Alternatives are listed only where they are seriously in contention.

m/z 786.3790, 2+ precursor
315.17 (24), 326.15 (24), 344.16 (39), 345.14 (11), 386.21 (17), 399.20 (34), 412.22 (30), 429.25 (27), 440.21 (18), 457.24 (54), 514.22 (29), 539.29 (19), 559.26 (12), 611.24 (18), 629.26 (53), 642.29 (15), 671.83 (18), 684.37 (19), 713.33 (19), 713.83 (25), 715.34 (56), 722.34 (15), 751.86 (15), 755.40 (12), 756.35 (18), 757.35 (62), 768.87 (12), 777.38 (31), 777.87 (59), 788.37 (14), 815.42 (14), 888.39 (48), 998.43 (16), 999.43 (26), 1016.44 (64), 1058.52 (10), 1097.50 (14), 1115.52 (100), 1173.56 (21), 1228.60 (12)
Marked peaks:
399.20: y3+
514.22: y4+
629.26: y5+
757.35: y6+
888.39: y7+
1016.44: y8+
1115.52: y9+
1228.60: y10+
671.83: y11++
715.34: y12++
344.16: b4+
457.24: b5+
684.37: b7+
815.42: b8+
1058.52: b10+
1173.56: b11+
713.33: b13++
611.24: y5-H2O+
998.43: y8-H2O+
999.43: y8-NH3+
1097.50: y9-H2O+
326.15: b4-H2O+
440.21: b5-NH3+
539.29: b6-NH3+
429.25: a5+
777.38: precursor-H2O++
777.87: precursor-NH3++
315.17: int. SNI
386.21: int. ASNI
713.83: b13++ isotope
Top candidate: AASNIVQMKDDHDK
Probability correct: 0.99
Mods: none; Chemical formula: C64H106N20O24S; Monoisotopic mass: 1570.7410 Da; Mass error: +1.6 ppm; Cleavages seen: 11 of 13; Protein match: Proteasome subunit beta type-2 (PSMB2, P49721); Organism: Homo sapiens; Measured neutral mass: 1570.743 Da

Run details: The sample analysed here came from Homo sapiens. Sample details: material: cerebral cortex; clinical group: Alzheimer disease; extract: sarkosyl-insoluble fraction. Enzyme used for proteolysis: trypsin. Instrument used: timsTOF Pro.